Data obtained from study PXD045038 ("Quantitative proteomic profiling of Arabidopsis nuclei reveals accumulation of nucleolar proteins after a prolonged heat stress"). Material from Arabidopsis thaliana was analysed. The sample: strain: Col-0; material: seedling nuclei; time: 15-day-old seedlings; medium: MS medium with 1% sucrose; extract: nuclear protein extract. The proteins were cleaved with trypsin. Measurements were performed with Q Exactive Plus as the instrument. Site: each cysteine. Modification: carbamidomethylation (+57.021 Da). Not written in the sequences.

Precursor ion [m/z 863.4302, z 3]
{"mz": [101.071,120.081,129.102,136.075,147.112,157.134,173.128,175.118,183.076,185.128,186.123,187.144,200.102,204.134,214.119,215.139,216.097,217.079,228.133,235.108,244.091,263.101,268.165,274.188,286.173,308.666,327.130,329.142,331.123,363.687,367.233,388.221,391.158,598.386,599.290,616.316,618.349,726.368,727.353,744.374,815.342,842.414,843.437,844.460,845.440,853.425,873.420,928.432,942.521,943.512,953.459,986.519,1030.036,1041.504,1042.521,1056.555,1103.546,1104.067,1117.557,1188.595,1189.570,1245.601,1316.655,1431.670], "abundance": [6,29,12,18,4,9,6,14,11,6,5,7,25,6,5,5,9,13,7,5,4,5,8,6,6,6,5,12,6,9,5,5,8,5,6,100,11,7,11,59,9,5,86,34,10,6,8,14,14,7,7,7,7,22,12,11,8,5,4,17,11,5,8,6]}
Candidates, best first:
1. AQEMFAHLLFGADTNVVQPMNVR - very strong
PTMs: none | Molecular formula: C114H178N32O33S2 | Mass error: +0.5 ppm | Explained intensity: 67% | Cleavages seen: 16 of 22 | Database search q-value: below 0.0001 | Observed mass: 2587.269 Da | Residues the ladder does not order: A1-Q2, M4-H7, P19-N21
Assignments: Imm-Q at 101.071, Imm-F at 120.081, y1 at 175.118, b2-NH3 at 183.076, int NV-CO at 186.123, b2 at 200.102, int NV at 214.119, int TN at 216.097, int DT at 217.079, int VQ at 228.133, int GAD at 244.091, y2 at 274.188, y5++ at 308.666, b3 at 329.142, int DTN at 331.123, int FGAD at 391.158, y5-NH3 at 599.290, y5 at 616.316, y6-NH3 at 727.353, y6 at 744.374, b7 at 815.342, y7 at 843.437, b16++ at 873.420, b8 at 928.432, y8 at 942.521, b9 at 1041.504, y9 at 1056.555, b10 at 1188.595, b11 at 1245.601, b12 at 1316.655, b13 at 1431.670